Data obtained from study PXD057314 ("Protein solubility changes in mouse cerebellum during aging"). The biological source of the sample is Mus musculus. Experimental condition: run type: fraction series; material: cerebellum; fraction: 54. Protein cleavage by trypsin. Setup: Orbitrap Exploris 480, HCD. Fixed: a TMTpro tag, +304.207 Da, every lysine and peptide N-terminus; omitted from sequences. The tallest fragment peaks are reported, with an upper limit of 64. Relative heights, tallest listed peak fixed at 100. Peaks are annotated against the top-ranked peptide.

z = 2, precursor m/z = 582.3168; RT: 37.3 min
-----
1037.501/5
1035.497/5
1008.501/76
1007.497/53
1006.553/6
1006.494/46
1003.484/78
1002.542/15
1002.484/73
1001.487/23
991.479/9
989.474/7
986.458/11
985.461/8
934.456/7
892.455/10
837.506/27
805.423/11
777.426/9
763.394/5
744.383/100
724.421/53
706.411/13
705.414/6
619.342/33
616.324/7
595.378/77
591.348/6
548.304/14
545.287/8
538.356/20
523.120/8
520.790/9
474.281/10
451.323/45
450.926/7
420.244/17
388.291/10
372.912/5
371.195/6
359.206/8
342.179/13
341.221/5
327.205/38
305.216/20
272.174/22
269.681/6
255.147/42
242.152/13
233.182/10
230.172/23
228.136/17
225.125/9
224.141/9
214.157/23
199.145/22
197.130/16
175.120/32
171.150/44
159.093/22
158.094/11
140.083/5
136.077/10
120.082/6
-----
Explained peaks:
  175.120 y1
  272.174 y2
  359.206 y3
  545.287 y4
  616.324 y5
  744.383 y6
  420.244 b1
  548.304 b2
  619.342 b3
  805.423 b4
  892.455 b5
  158.094 y1-NH3
  255.147 y2-NH3
  342.179 y3-NH3
  591.348 a3
  777.426 a4
  159.093 Imm-W
  305.216 cleaved tag
Peptide call: DQAWSPR
ID confidence: very high, 99%
Competing matches: none
PTMs: only the fixed ones
Formula: C45[13C]7H79N13[15N]2O15
Calculated monoisotopic mass: 1162.6056 Da
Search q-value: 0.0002
Source protein: F-box only protein 10 (Fbxo10, Q7TQF2)
Residues: 301-307
Organism: Mus musculus